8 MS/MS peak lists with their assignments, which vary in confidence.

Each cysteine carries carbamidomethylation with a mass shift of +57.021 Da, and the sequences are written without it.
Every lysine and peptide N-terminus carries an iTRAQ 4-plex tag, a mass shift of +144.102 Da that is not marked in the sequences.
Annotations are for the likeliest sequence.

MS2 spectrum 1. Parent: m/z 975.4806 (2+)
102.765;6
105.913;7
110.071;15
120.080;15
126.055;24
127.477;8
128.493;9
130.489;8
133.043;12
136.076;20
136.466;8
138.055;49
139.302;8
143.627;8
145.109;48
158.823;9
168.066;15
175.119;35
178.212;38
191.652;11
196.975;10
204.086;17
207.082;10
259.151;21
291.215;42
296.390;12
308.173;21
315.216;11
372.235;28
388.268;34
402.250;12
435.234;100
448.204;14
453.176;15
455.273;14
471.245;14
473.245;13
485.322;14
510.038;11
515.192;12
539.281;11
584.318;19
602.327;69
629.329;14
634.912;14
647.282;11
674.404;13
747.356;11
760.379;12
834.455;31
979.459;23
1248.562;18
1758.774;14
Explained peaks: -
Proposed peptide: no reliable match

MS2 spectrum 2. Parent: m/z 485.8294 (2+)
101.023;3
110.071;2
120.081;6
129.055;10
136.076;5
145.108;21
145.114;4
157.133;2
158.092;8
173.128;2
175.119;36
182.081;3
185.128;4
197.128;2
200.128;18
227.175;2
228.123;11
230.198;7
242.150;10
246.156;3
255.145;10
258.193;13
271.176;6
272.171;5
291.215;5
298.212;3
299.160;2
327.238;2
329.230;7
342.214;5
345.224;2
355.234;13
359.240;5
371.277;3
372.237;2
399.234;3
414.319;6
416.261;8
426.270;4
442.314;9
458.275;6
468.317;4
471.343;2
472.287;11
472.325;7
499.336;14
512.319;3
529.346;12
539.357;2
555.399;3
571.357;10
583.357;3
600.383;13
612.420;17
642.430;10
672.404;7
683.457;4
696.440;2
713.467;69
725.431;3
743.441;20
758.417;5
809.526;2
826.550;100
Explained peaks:
tag ion: 145.108
y1-NH3: 158.092
y1: 175.119
a1: 230.198
internal-LGA: 242.150
b1: 258.193
y2-NH3: 271.176
internal-ALL: 298.212
b2: 329.230
y3-NH3: 342.214
internal-ALLG: 355.234
y3: 359.240
y4-NH3: 399.234
a3: 414.319
y4: 416.261
b3: 442.314
y5-NH3: 512.319
y5: 529.346
b4: 555.399
b5: 612.420
y6: 642.430
b6: 683.457
y7-NH3: 696.440
y7: 713.467
Proposed peptide: LALLGALR, strong
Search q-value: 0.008 | Protein's organism: Mus musculus

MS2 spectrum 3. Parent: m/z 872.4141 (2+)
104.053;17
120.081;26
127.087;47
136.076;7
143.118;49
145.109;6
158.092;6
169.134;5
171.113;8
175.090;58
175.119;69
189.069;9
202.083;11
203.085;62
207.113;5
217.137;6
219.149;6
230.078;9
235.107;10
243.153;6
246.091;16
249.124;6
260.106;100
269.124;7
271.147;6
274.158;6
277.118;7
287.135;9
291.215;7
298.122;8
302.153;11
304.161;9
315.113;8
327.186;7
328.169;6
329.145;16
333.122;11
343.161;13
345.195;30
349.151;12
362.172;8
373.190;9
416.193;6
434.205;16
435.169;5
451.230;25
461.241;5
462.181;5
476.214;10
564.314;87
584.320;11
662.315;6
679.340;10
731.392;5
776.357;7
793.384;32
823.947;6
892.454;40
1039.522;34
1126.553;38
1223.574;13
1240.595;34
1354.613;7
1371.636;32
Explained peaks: -
Proposed peptide: unidentified

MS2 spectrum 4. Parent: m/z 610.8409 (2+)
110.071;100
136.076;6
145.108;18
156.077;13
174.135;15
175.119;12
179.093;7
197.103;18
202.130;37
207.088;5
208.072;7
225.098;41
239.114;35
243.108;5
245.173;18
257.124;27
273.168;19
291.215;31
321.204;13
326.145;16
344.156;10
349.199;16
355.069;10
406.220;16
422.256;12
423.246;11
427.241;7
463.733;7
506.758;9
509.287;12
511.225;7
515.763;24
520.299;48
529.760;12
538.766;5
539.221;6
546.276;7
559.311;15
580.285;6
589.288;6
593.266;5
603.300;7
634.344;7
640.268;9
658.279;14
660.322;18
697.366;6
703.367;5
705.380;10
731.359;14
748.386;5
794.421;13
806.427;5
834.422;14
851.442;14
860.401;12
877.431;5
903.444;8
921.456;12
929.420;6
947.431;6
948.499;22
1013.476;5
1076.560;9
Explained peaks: -
Proposed peptide: no confident match

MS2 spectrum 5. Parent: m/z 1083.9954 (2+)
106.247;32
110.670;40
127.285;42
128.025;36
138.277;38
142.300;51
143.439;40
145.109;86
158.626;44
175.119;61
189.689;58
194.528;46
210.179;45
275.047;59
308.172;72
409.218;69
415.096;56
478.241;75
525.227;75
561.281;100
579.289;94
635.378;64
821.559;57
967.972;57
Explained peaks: -
Proposed peptide: no reliable match

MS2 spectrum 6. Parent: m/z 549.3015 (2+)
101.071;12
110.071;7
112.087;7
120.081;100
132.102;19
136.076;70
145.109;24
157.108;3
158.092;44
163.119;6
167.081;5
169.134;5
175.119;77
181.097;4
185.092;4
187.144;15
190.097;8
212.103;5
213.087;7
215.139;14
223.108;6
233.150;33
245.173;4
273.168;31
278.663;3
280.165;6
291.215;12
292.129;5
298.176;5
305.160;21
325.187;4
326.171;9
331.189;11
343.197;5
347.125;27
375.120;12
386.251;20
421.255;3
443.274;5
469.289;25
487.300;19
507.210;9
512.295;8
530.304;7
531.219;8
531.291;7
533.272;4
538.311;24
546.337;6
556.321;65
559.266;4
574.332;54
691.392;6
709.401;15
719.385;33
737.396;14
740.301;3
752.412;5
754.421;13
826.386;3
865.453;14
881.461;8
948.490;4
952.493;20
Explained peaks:
Q immonium: 101.071
y1: 132.102
Y immonium: 136.076
tag ion: 145.109
y2-H2O: 215.139
y2: 233.150
a1: 245.173
b1: 273.168
internal-YQ: 292.129
y3-H2O: 343.197
b2: 386.251
b3-H2O: 469.289
b3: 487.300
a4: 546.337
b4-H2O: 556.321
b4: 574.332
a5: 709.401
b5-H2O: 719.385
b5: 737.396
b6: 865.453
b7-H2O: 948.490
Proposed peptide: QLTSYQTI, strong
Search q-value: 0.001 | Protein's organism: Mus musculus

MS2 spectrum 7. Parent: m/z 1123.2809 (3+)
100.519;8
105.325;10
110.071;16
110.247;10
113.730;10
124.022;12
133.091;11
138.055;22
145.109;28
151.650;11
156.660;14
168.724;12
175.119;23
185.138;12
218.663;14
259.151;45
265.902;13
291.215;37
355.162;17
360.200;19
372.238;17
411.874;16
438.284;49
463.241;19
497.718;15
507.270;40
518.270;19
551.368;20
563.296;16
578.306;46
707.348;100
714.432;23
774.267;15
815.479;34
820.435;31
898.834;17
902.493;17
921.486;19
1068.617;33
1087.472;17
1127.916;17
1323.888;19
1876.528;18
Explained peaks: -
Proposed peptide: no peptide assigned

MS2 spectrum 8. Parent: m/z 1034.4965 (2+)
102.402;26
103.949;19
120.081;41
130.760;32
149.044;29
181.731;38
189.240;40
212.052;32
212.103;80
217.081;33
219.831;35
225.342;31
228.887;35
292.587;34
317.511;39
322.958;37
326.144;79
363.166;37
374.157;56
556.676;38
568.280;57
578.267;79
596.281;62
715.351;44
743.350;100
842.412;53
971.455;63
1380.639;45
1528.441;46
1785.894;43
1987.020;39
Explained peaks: -
Proposed peptide: unknown

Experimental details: The sample material stems from Mus musculus. Protease used: trypsin. These spectra were measured on Q Exactive.